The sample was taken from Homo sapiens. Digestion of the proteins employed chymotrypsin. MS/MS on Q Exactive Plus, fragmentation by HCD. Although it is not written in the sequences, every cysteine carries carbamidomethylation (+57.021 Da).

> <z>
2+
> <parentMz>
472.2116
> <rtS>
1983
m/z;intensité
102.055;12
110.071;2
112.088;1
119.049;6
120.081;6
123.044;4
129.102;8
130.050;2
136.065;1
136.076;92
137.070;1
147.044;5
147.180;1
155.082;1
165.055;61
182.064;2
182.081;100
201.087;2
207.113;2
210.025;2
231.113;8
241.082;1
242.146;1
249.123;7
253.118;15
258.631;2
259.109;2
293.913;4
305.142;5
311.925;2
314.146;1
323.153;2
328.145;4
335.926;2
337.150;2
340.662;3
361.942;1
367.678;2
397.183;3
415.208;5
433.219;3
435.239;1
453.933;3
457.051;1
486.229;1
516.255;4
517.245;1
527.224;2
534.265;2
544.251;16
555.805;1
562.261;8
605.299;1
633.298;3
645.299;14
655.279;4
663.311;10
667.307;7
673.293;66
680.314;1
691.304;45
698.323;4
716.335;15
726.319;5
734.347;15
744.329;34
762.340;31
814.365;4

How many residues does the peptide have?
7 residues in total.

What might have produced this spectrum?
EFREEAY (prob. 0.99)

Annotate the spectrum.
y1 (182.08), y2 (253.12), y5 (667.31), y6 (814.37), b3 (433.22), b4 (562.26), b5 (691.30), b6 (762.34), b2-H2O (259.11), b3-H2O (415.21), b4-H2O (544.25), b5-H2O (673.29), b5-H2O++ (337.15), b6-H2O (744.33), a1 (102.06), a2 (249.12), a4 (534.27), a5 (663.31), a6 (734.35), EA internal (201.09), REEA internal (486.23), immonium R-NH3 (112.09), immonium F (120.08), immonium Y (136.08)

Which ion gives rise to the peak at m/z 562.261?
The peak at m/z 562.261 is assigned to b4, which represents the first 4 residues (EFRE), charge 1+.

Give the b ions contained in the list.
b3, b4, b5 and b6.